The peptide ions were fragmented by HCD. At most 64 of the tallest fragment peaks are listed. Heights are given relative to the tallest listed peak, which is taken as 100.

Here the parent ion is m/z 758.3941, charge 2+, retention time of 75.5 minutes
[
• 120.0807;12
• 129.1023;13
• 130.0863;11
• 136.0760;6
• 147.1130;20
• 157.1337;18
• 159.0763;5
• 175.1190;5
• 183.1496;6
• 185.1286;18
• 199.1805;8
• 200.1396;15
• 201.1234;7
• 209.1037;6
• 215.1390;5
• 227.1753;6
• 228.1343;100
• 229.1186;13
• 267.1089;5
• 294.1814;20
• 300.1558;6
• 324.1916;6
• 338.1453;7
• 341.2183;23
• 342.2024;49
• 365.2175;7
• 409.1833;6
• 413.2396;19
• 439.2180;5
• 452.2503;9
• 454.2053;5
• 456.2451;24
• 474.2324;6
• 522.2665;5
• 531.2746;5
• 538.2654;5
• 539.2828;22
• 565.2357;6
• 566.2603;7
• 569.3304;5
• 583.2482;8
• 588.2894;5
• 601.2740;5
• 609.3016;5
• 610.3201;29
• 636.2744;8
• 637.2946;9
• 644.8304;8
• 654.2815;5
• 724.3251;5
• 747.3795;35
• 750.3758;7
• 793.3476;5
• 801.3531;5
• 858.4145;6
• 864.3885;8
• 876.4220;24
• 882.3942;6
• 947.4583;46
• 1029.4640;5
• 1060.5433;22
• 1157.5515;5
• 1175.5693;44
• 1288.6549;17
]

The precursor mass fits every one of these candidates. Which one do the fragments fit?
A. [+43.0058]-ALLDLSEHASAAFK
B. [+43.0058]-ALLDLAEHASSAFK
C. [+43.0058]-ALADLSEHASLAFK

[+43.0058]-ALLDLAEHASSAFK, labeled B. b and y ions matched: 14 for A, 19 for B and 7 for C.

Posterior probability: 0.99
Fragment assignments:
m/z 228.1343: b2
m/z 342.2024: internal-LLD
m/z 947.4583: y9
m/z 1175.5693: y11
m/z 747.3795: y7
m/z 610.3201: y6
m/z 456.2451: b4
m/z 876.4220: y8
m/z 341.2183: b3
m/z 539.2828: y5
m/z 1060.5433: y10
m/z 294.1814: y2
m/z 147.1130: y1
m/z 413.2396: internal-LDLA
m/z 157.1337: internal-LA-CO
m/z 185.1286: internal-LA
m/z 1288.6549: y12
m/z 200.1396: a2
m/z 129.1023: y1-H2O
m/z 229.1186: internal-LD
m/z 120.0807: immonium F
m/z 130.0863: y1-NH3
m/z 452.2503: y4
m/z 199.1805: internal-LL-CO
m/z 644.8304: y12²⁺
m/z 338.1453: internal-AEH
m/z 201.1234: internal-LD-CO
m/z 365.2175: y3
m/z 227.1753: internal-LL
m/z 474.2324: y9²⁺
m/z 858.4145: y8-H2O
m/z 300.1558: internal-DLA
m/z 209.1037: internal-HA
m/z 409.1833: internal-AEHA
m/z 267.1089: internal-EH
m/z 588.2894: y11²⁺
m/z 522.2665: y10-NH3²⁺
m/z 569.3304: b5
m/z 159.0763: internal-AS
m/z 1157.5515: y11-H2O